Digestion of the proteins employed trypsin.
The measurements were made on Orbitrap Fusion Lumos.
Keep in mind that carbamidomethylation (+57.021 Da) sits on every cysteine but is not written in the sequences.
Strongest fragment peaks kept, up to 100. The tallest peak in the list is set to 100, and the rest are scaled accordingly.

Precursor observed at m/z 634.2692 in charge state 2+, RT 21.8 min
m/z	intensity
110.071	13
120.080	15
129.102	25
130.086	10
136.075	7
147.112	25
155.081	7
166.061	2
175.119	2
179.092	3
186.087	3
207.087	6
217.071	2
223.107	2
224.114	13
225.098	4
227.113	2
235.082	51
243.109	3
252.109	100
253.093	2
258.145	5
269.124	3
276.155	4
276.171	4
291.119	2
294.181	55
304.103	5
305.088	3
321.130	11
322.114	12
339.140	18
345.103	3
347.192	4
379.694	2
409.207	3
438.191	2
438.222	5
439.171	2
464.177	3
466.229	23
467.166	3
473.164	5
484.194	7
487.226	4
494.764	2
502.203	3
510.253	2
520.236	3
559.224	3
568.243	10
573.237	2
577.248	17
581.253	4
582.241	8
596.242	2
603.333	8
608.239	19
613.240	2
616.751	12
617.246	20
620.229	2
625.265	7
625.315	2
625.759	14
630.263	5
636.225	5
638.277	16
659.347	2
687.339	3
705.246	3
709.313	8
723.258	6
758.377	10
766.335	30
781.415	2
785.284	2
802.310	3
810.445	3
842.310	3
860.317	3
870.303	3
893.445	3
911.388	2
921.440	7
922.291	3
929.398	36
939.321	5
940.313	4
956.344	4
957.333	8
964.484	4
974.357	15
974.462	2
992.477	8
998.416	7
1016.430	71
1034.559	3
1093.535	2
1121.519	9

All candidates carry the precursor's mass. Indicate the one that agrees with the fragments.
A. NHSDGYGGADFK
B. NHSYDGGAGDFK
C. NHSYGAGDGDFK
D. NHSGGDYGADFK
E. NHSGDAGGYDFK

C
Matched b and y ions by option: 9 for A, 13 for B, 18 for C, 9 for D and 9 for E.

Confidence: 99%
Fragment matches: 147.112 = y1; 294.181 = y2; 409.207 = y3; 466.229 = y4; 581.253 = y5; 638.277 = y6; 709.313 = y7; 766.335 = y8; 929.398 = y9; 1016.430 = y10; 577.248 = y11++; 252.109 = b2; 339.140 = b3; 502.203 = b4; 559.224 = b5; 630.263 = b6; 802.310 = b8; 974.357 = b10; 129.102 = y1-H2O; 130.086 = y1-NH3; 276.171 = y2-H2O; 911.388 = y9-H2O; 998.416 = y10-H2O; 568.243 = y11-H2O++; 235.082 = b2-NH3; 321.130 = b3-H2O; 322.114 = b3-NH3; 484.194 = b4-H2O; 613.240 = b6-NH3; 785.284 = b8-NH3; 842.310 = b9-NH3; 956.344 = b10-H2O; 957.333 = b10-NH3; 224.114 = a2; 625.265 = precursor-H2O++; 625.759 = precursor-NH3++; 186.087 = internal GAG; 207.087 = internal HS-H2O; 225.098 = internal HS; 345.103 = internal GDGD; 110.071 = H immonium; 120.080 = F immonium; 136.075 = Y immonium